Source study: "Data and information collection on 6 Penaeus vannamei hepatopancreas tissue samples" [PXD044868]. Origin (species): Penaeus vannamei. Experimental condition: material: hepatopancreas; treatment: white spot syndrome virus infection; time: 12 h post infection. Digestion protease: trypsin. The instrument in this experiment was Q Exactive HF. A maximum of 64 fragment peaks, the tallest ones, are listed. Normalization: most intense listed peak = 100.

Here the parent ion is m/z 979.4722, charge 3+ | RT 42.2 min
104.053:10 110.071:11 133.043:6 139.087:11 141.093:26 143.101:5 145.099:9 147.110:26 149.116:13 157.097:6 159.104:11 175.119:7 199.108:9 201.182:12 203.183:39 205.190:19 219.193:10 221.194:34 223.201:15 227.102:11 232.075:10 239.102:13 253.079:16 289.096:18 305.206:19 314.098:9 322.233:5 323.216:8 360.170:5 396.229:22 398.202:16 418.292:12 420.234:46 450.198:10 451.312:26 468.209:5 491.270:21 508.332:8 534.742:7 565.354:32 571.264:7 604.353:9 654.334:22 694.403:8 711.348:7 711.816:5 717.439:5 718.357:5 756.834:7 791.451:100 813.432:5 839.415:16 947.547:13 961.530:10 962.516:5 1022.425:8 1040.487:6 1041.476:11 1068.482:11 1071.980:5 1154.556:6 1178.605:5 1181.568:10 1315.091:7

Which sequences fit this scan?
1) [iTRAQ8plex]-DAYGQNDIDDSM[Oxidation]IC[Carbamidomethyl]AGVPEGGK[iTRAQ8plex]: firm, 99%

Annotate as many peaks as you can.
104.053 (M immonium), 133.043 (C(cam) immonium), 157.097 (internal-GV), 199.108 (internal-PE-28), 227.102 (internal-PE), 232.075 (internal-C[Carbamidomethyl]A), 289.096 (internal-C[Carbamidomethyl]AG), 396.229 (y5^2), 420.234 (b1), 451.312 (y1), 491.270 (b2), 508.332 (y2), 565.354 (y3), 654.334 (b3), 694.403 (y4), 711.348 (b4), 791.451 (y5), 839.415 (b5), 947.547 (y7), 1040.487 (y17-18^2), 1068.482 (b7), 1178.605 (y9), 1181.568 (b8)